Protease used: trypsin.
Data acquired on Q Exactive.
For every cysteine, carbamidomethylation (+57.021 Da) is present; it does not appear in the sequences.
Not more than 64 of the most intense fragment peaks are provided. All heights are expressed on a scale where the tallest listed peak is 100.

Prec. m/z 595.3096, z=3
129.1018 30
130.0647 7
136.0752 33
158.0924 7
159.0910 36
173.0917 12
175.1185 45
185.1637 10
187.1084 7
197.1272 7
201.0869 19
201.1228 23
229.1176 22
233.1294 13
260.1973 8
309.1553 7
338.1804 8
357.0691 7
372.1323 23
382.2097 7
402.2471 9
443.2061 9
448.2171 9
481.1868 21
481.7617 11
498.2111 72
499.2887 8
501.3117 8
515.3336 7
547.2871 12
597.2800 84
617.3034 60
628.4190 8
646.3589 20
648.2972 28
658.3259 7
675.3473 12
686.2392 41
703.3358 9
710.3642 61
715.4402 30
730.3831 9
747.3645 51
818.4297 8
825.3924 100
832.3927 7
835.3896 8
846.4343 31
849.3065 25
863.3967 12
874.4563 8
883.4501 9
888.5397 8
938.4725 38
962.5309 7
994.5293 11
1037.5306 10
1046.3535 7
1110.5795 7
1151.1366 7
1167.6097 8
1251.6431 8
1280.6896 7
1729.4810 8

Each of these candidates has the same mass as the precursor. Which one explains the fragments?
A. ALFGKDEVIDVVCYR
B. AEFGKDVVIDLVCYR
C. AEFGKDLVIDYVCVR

AEFGKDVVIDLVCYR, candidate B. Matched b and y ions: 4 for A, 12 for B and 4 for C.

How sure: 90%
Assignments: 825.39 (y6); 597.28 (y4); 498.21 (y3); 710.36 (y5); 747.36 (b7); 175.12 (y1); 938.47 (y7); 136.08 (Imm-Y); 846.43 (b8); 648.30 (b6); 201.12 (internal ID-CO); 229.12 (internal ID); 481.19 (y3-NH3); 201.09 (b2); 173.09 (a2); 448.22 (internal FGKD); 1251.64 (y10); 338.18 (y2); 158.09 (y1-NH3)